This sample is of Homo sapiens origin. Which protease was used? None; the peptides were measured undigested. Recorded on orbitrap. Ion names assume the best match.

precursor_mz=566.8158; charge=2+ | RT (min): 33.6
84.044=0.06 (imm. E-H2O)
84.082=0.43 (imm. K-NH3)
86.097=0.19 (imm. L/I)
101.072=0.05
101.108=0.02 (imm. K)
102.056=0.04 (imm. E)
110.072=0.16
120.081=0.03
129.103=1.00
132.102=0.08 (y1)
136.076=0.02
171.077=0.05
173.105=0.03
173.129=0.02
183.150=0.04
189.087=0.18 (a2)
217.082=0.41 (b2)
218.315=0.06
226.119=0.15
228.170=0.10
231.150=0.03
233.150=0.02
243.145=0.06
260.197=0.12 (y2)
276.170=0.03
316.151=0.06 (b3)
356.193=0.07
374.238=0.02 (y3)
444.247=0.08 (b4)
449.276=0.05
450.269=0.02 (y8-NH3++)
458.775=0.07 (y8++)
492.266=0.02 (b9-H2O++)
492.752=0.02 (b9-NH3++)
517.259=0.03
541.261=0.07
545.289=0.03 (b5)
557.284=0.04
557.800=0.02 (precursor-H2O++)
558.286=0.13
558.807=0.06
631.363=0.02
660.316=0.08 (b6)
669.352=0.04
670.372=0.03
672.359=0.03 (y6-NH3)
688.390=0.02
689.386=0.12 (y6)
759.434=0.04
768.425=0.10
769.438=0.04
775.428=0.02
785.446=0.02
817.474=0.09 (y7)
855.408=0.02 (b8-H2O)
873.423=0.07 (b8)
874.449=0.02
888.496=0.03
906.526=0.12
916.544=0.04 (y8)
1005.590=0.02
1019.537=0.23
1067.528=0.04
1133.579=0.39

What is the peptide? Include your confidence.
SEVKTDVNKI (confidence 0.99)